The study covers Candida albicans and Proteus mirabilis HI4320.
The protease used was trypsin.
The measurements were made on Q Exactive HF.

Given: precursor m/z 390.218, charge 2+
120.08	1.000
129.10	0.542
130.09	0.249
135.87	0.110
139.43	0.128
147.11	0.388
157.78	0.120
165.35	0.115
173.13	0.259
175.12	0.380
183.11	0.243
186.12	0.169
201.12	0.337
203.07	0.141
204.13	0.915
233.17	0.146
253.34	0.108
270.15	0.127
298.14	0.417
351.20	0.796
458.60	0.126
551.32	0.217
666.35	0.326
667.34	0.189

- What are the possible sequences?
  IDSLFGK, 0.99

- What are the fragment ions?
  {"imm F": 120.08, "y1-H2O": 129.10, "y1-NH3": 130.09, "y1": 147.11, "y2-H2O": 186.12, "a2": 201.12, "internal-DS": 203.07, "y2": 204.13, "b3-H2O": 298.14, "y3": 351.20, "y5": 551.32, "y6": 666.35}